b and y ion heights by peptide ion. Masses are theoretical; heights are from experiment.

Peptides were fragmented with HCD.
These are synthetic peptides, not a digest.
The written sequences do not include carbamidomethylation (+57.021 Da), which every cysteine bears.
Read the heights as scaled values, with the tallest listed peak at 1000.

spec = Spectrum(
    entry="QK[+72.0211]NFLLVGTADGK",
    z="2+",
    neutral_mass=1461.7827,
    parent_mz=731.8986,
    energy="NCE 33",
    Mz=[147.113, 204.134, 319.161, 329.182, 443.225, 590.293, 703.377, 816.461, 1134.615],
    rel=[69, 420, 518, 604, 28, 113, 188, 45, 1000],
    label=["y1", "y2", "y3", "b2", "b3", "b4", "b5", "b6", "y11"]
)

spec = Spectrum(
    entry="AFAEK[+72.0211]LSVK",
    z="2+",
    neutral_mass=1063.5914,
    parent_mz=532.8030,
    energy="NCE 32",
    Mz=[147.113, 219.113, 246.181, 323.710, 333.213, 388.232, 423.750, 446.297, 646.413, 732.393, 775.456, 819.425, 846.493, 993.562],
    rel=[314, 370, 52, 10, 189, 36, 83, 94, 188, 32, 440, 12, 1000, 33],
    label=["y1", "b2", "y2", "y5++", "y3", "y6++", "y7++", "y4", "y5", "b6", "y6", "b7", "y7", "y8"]
)

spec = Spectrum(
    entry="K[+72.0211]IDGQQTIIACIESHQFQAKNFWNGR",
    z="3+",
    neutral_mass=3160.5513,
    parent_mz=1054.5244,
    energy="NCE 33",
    Mz=[175.119, 232.140, 314.207, 429.234, 486.256, 614.314, 742.373, 1120.565],
    rel=[1000, 181, 130, 324, 263, 138, 137, 547],
    label=["y1", "y2", "b2", "b3", "b4", "b5", "b6", "y9"]
)

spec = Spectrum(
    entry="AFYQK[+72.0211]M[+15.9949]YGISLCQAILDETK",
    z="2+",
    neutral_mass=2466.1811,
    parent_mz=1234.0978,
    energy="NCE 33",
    Mz=[147.113, 219.113, 248.160, 377.203, 382.176, 492.230, 605.314, 710.351, 718.398, 789.435, 917.494],
    rel=[352, 338, 446, 195, 276, 785, 1000, 297, 479, 346, 116],
    label=["y1", "b2", "y2", "y3", "b3", "y4", "y5", "b5", "y6", "y7", "y8"]
)